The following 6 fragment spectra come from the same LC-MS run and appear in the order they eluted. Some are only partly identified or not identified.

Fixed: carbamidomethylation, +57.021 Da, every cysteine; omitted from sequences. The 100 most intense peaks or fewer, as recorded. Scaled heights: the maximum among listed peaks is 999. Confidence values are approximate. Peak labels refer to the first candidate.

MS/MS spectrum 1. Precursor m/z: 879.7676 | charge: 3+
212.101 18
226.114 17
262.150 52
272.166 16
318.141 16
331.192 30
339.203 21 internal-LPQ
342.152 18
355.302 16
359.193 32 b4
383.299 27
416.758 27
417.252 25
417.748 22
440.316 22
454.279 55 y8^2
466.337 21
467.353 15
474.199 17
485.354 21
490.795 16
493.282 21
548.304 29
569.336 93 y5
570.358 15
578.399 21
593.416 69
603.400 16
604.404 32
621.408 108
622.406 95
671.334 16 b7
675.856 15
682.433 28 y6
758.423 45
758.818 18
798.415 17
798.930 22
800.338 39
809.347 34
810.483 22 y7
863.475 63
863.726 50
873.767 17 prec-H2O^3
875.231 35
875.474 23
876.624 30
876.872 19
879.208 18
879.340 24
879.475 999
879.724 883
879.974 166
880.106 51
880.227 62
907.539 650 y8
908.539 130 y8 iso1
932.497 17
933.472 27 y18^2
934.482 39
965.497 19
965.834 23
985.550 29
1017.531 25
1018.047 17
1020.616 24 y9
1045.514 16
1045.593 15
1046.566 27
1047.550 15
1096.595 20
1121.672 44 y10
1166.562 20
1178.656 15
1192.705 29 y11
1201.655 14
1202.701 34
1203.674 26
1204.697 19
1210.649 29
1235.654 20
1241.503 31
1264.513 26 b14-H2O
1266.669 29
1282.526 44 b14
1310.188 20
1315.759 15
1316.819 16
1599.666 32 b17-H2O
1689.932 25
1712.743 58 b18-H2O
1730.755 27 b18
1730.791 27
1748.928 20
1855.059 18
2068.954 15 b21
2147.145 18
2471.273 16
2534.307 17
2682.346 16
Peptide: TSGLPSQTS[Phospho]GAGSAYATLPQLPLSPR [tentative]; alternatively TSGLPSQTSGAGS[Phospho]AYATLPQLPLSPR [speculative]; alternatively TSGLPSQT[Phospho]SGAGSAYATLPQLPLSPR [speculative]; alternatively TSGLPSQTSGAGSAY[Phospho]ATLPQLPLSPR [speculative]
Precursor neutral mass: 2636.281 Da

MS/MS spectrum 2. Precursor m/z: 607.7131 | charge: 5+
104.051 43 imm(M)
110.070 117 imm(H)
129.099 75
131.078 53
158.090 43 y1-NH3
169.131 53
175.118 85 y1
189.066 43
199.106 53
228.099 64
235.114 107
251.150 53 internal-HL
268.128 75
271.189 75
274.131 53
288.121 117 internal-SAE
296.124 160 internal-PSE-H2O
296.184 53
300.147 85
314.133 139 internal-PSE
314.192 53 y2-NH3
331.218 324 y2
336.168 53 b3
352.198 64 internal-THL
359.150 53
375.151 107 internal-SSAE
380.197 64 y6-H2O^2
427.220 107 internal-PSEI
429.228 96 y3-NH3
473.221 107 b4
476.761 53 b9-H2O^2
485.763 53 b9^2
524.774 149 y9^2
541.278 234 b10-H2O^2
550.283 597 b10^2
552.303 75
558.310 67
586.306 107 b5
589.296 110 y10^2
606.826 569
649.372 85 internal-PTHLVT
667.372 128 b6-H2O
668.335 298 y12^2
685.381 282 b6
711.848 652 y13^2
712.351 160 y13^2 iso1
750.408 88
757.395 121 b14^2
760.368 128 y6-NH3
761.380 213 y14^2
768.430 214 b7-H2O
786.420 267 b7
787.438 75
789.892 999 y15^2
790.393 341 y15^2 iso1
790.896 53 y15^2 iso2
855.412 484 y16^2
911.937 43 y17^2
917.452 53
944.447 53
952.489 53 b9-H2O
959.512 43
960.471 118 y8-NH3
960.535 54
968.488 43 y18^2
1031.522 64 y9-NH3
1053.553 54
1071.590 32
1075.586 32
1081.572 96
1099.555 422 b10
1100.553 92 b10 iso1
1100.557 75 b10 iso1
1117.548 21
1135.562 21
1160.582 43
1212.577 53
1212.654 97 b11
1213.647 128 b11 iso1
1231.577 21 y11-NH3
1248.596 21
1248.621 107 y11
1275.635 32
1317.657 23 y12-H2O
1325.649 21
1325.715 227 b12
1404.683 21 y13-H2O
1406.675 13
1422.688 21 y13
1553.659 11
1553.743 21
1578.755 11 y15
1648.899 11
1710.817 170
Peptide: HPTHLVTPSEILMGVSSAEASITTEDRR [firm]
Precursor neutral mass: 3033.529 Da

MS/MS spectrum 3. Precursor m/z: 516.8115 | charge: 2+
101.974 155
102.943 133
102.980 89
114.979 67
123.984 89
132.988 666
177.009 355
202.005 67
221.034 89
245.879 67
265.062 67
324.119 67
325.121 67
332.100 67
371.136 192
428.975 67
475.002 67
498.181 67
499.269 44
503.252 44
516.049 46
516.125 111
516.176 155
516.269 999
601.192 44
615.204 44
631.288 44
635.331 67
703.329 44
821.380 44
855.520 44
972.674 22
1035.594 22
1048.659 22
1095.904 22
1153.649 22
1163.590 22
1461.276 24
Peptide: no reliable match
Precursor neutral mass: 1031.608 Da

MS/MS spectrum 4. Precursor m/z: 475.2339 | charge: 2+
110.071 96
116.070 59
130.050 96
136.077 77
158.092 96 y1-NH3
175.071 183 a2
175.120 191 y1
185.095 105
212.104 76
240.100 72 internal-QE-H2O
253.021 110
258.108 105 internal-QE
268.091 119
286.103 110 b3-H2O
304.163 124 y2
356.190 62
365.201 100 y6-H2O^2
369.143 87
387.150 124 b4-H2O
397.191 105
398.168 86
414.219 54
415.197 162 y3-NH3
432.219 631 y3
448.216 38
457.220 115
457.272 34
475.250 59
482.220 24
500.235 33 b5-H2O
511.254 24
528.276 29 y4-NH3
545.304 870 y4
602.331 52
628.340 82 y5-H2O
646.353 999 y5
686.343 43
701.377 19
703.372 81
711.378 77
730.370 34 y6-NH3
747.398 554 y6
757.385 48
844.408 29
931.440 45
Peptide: DSTTIQER [firm]
Precursor neutral mass: 948.453 Da

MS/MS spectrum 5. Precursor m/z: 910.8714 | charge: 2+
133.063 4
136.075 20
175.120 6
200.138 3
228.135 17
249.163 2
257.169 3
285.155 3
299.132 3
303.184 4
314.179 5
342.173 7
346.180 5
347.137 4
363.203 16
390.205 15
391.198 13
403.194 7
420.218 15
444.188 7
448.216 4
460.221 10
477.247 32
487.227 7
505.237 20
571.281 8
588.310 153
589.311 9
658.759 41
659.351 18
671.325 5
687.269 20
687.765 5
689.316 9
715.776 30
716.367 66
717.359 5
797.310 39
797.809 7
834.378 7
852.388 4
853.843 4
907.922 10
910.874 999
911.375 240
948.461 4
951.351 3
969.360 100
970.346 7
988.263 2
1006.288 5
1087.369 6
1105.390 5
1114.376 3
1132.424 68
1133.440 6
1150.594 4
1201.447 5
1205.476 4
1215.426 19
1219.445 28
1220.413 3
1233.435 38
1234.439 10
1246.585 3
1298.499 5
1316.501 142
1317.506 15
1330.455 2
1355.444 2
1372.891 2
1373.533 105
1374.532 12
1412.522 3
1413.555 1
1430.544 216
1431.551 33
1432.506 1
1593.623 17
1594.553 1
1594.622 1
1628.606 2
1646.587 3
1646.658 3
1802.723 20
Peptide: unknown
Precursor neutral mass: 1819.728 Da

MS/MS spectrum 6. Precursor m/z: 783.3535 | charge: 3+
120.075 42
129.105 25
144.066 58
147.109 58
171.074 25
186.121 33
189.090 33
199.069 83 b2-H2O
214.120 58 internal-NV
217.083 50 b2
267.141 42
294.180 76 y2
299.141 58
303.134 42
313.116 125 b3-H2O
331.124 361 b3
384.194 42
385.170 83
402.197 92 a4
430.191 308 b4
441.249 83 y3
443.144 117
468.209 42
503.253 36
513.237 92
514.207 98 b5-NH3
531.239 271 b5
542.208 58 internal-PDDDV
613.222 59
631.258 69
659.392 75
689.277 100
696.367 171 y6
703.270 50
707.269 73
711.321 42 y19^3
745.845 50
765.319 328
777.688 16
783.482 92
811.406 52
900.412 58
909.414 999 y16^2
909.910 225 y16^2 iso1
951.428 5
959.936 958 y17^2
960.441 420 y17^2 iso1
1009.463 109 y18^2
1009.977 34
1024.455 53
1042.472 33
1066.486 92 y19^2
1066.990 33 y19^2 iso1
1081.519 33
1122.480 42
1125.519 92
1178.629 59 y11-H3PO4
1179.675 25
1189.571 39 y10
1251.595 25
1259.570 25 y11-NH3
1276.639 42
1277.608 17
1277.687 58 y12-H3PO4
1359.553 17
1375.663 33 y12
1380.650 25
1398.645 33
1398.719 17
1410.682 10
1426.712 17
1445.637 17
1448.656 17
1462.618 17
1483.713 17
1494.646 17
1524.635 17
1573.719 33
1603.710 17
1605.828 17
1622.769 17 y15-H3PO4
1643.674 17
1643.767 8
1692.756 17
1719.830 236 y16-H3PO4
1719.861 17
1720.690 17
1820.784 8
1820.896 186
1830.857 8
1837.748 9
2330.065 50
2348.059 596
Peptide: DTNVTPDDDVSGIRS[Phospho]PSAFFK [good]
Precursor neutral mass: 2347.039 Da

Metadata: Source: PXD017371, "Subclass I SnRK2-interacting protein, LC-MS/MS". Source species: Arabidopsis thaliana. Sample details: material: seedlings, GFP immunoprecipitate; extract: anti-GFP co-immunoprecipitation. Cleaved with trypsin. The measurements were made on TripleTOF 5600.